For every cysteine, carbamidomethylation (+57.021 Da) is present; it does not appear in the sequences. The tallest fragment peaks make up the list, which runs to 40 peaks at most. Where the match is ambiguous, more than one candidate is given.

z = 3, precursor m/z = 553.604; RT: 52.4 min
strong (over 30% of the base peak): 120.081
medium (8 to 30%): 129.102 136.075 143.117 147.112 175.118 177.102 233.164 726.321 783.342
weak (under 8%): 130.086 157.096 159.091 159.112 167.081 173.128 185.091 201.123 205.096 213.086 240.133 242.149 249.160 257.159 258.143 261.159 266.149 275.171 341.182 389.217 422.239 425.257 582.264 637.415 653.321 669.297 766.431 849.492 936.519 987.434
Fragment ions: 120.08 imm F; 783.34 y7; 233.16 a2; 129.10 y1-H2O; 177.10 internal GF-CO; 147.11 y1; 726.32 y6; 389.22 b3; 261.16 b2; 130.09 y1-NH3; 422.24 y3; 258.14 y2-NH3; 185.09 internal PS; 987.43 y9; 205.10 internal GF; 582.26 y4; 275.17 y2; 157.10 internal VG; 167.08 internal PS-H2O; 242.15 internal LQ; 341.18 internal PSVG; 257.16 y2-H2O; 669.30 y5
Rank 1: FLQPSVGFGGSCFQK - 99%
PTMs: only the fixed ones; Theoretical neutral mass: 1657.7923 Da; Explained intensity: 73%; Bond coverage: 10 of 14; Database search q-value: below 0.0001; Organism: Phaeodactylum tricornutum; Order not shown by the fragments: F1-L2, P4-V6, G7-F8

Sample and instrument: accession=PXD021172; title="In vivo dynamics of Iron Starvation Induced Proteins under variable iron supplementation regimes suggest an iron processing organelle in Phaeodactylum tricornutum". The analysed material came from Phaeodactylum tricornutum. Cells grown in Mf medium, then 3 days iron-deficient ± 1 µM Ga(III)-DFCH; sonication with digitonin, acetone precipitation, trypsin digestion, ZipTip desalting; nanoLC C18 50 cm, 2 h gradient, Q Exactive Plus, HCD Top20 DDA. Conditions of this sample: material: cells. The proteins underwent trypsin digestion. Analysis was carried out on Q Exactive Plus.